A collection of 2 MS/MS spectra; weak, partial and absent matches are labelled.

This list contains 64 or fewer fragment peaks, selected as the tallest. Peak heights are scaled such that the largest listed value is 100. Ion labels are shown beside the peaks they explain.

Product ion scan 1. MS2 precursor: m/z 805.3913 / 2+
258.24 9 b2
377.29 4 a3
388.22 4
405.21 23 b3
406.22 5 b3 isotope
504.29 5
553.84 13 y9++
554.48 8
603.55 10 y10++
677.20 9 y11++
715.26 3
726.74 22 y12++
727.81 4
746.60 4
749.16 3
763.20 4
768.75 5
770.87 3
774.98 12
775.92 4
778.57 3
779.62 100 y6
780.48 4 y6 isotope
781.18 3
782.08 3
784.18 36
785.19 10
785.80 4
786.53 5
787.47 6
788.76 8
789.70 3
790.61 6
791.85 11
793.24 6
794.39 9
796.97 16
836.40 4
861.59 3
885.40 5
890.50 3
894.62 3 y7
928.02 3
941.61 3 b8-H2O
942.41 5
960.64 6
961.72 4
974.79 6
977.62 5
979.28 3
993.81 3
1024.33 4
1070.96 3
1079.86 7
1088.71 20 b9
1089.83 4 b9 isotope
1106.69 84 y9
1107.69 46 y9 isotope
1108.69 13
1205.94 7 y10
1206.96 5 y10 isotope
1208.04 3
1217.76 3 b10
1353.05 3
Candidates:
  [Carbamyl]-DVFVPDDKEEFVK 80%
Neutral mass: 1608.768 Da

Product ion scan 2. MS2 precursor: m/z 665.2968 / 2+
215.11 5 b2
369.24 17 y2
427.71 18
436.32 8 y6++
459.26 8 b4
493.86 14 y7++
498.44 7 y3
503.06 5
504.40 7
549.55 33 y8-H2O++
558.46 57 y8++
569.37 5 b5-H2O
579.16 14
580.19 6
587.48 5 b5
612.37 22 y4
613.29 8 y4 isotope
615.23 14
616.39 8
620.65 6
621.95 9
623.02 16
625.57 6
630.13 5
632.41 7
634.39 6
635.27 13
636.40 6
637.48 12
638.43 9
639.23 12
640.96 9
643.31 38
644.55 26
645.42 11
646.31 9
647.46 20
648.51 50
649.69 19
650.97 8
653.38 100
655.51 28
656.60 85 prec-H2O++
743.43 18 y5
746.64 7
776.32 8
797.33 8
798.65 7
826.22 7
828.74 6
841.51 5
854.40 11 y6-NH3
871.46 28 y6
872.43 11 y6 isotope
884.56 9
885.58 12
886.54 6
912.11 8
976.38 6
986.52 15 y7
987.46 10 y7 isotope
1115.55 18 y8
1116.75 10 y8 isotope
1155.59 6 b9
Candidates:
  TLEDQMNEH[Carbamidomethyl]R 85%
Calculated monoisotopic mass: 1328.5779 Da | Intensity explained: 41% | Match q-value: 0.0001 | Neutral mass: 1328.579 Da | Residues whose order the peaks leave open: T1-L2

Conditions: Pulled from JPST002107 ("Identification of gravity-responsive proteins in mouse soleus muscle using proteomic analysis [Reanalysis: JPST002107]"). Origin (species): Mus musculus. Conditions of this sample: strain: C57BL/6J; material: soleus muscle; treatment: hindlimb unloading. Proteolysis: trypsin. Instrument | LTQ Orbitrap Elite. Expect fragment mass errors of up to 0.5 m/z.